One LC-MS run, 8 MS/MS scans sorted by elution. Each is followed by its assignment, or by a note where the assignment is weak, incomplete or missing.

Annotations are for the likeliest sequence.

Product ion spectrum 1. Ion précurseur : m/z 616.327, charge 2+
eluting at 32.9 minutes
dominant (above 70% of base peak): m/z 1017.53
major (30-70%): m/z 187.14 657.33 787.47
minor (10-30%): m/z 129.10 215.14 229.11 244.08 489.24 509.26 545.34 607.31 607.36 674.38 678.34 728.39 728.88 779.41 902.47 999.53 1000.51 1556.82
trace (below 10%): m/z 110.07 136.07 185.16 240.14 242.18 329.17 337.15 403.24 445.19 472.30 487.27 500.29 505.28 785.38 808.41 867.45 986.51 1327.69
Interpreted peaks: 545.34 y4+; 674.38 y5+ +E; 787.47 y6+ +L; 1017.53 y8+ +DD; 509.26 y8++; 215.14 b2+ +TI; 445.19 b4+ +DD; 999.53 y8-H2O+; 1000.51 y8-NH3+; 187.14 a2+; 607.31 precursor-H2O++
Putative IDs:
* TIDDLEEKLR, fairly confident, 90%

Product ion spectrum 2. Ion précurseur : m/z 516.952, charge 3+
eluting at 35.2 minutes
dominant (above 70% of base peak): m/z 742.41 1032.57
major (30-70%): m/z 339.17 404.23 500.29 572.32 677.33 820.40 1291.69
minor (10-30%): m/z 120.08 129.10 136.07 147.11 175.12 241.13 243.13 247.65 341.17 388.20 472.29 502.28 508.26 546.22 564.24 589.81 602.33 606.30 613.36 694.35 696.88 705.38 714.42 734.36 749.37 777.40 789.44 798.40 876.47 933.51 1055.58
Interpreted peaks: 175.12 y1+ +R; 247.65 y3++ +YR; 694.35 y5+ +AE; 404.23 y6++ +I; 589.81 y9++ +ELE; 1291.69 y10+ +L; 500.29 b4+; 613.36 b5+ +L; 742.41 b6+ +E; 1055.58 b9+ +IAE; 606.30 y4-NH3+; 677.33 y5-NH3+; 339.17 y5-NH3++; 789.44 y6-H2O+; 241.13 b2-NH3+; 472.29 a4+; 714.42 a6+; 136.07 immonium Y
Putative IDs:
* TRLELEIAEYRR, tentative, 50%
* TRLEIEIAEYRR, tentative, 50%
These differ only by I and L, which have the same mass.

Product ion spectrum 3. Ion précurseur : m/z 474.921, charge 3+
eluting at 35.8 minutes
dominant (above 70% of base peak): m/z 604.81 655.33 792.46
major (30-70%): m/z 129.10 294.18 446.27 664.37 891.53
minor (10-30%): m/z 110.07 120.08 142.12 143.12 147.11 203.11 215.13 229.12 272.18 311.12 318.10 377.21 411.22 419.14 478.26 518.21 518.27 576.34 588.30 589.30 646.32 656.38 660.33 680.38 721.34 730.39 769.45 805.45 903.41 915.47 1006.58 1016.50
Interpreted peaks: 294.18 y2+ +FK; 664.37 y5+ +EQI; 792.46 y6+ +K; 891.53 y7+ +V; 446.27 y7++; 1006.58 y8+ +D; 604.81 y10++ +SD; 655.33 y11++ +T; 1016.50 b9+; 419.14 internal TSDD; 120.08 immonium F
Putative IDs:
* LTSDDVKEQIFK, confident, 99%

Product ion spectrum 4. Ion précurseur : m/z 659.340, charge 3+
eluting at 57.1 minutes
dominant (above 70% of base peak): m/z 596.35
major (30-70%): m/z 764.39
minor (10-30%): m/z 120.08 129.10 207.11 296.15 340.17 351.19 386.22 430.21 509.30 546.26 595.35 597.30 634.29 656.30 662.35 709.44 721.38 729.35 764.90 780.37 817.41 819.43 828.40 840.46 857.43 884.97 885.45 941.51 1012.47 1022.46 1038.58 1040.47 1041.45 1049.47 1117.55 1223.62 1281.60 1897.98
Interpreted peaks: 386.22 y3+ +PNR; 596.35 y5+ +PI; 709.44 y6+ +I; 840.46 y7+ +M; 941.51 y8+ +T; 1038.58 y9+ +P; 634.29 b11++; 120.08 immonium F
Putative IDs:
* FAFSKNNEPTMIPIPNR, fairly confident, 90%

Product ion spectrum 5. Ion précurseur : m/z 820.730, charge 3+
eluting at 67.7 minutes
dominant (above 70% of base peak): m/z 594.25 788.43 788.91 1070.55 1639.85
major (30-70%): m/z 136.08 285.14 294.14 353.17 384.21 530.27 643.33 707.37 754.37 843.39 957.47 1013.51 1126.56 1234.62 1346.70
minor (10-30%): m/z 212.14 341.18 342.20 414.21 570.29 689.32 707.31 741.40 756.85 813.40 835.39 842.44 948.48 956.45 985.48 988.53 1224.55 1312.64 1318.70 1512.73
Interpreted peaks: 294.14 y2+ +M(ox)K; 594.25 y5+ +GDQ; 835.39 y7+ +QI; 948.48 y8+ +L; 843.39 b8+; 956.45 b9+ +I; 1126.56 b11+ +GI; 1312.64 b13+ +DA; 1512.73 b15+ +AE; 756.85 b15++; 813.40 b16++ +L; 689.32 y6-H2O+; 530.27 y9-H2O++; 1224.55 b12-NH3+; 414.21 internal YLH
Putative IDs:
* GGSNNYLHIGIDAAELQIGDQM(ox)K, fairly confident, 90%

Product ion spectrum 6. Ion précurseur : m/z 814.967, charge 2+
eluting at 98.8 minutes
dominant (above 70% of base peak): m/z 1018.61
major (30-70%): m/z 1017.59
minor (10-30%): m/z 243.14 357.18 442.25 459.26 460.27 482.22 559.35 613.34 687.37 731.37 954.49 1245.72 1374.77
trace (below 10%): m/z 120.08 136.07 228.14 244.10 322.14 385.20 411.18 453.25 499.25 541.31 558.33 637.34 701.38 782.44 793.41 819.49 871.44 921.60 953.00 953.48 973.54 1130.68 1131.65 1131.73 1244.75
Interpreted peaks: 460.27 y4+; 559.35 y5+ +V; 819.49 y7+ +FL; 1017.59 y9+ +PT; 1130.68 y10+ +L; 385.20 b4+; 499.25 b5+ +N; 482.22 b5-NH3+; 793.41 b8-NH3+; 459.26 internal LPTF; 558.33 internal PTFLV; 120.08 immonium F
Putative IDs:
* AAIENLPTFLVELAK, fairly confident, 90%

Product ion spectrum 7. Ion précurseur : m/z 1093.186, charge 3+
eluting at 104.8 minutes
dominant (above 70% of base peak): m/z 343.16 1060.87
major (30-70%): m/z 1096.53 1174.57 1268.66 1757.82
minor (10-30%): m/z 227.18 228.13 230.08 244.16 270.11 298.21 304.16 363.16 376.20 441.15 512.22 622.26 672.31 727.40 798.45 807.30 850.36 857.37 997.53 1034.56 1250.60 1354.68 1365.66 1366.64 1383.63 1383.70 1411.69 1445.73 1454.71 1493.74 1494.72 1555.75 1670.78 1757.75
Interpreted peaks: 1034.56 y9+; 1268.66 y11+ +FS; 1383.70 y12+ +D; 1454.71 y13+ +A; 1555.75 y14+ +T; 1670.78 y15+ +D; 1757.82 y16+ +S; 1174.57 y22++; 228.13 b2+ +LN; 343.16 b3+ +D; 1365.66 y12-H2O+; 1366.64 y12-NH3+; 227.18 internal IL; 230.08 internal ND
Putative IDs:
* LNDILTEMGVTDAFSDTADFSGMTEELKVK, fairly confident, 90%

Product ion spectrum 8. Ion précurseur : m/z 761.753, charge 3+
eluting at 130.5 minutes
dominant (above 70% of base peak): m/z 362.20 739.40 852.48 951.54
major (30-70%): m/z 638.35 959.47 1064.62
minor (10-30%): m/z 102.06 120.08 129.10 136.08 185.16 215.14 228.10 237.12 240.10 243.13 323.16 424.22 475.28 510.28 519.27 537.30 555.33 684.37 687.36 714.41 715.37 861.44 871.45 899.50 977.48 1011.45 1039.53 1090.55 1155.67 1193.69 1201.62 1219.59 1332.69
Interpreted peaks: 362.20 y3+ +SQK; 475.28 y4+ +I; 638.35 y5+ +Y; 739.40 y6+ +T; 852.48 y7+ +L; 951.54 y8+ +V; 1064.62 y9+ +I; 1193.69 y10+ +E; 977.48 b9+; 1219.59 b11+ +LE; 1332.69 b12+ +I; 129.10 y1-H2O+; 684.37 b7-H2O+; 959.47 b9-H2O+; 1201.62 b11-H2O+; 243.13 internal IE; 120.08 immonium F; 136.08 immonium Y
Putative IDs:
* SGTITIEQFLEIVLTYISQK, fairly confident, 90%

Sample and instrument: The sample was sourced from Cyprinus carpio. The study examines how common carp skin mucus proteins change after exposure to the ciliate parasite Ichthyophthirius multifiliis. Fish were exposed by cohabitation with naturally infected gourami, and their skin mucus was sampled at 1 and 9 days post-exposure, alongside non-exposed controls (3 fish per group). The sample: material: skin mucus; treatment: Ichthyophthirius multifiliis exposure by cohabitation; time: 1 day post-exposure; group: exposed 1 day. Protease for the digest: trypsin. Spectra from TripleTOF 5600.